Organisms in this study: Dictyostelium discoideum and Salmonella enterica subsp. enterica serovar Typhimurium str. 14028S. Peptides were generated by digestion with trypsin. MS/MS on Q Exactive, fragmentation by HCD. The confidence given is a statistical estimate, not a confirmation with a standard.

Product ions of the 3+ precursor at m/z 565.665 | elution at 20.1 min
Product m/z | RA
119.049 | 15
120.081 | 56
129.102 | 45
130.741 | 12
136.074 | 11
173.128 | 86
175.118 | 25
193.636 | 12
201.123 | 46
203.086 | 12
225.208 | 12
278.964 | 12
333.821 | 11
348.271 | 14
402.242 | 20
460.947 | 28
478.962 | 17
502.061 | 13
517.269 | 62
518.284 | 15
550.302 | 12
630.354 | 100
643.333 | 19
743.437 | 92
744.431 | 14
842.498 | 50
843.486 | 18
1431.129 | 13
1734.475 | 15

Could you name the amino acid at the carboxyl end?
Arginine, written R.

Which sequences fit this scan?
TVTAVNGPLVILDNIR 99%

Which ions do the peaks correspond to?
175.118 (y1) | 402.242 (y3) | 517.269 (y4) | 630.354 (y5) | 743.437 (y6) | 842.498 (y7) | 201.123 (b2) | 643.333 (b7) | 173.128 (a2)

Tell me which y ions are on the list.
y1, y3, y4, y5, y6 and y7.

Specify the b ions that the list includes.
b2 and b7.

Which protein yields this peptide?
V-type proton ATPase subunit B (vatB, Q76NU1, Dictyostelium discoideum), residues 25 to 40.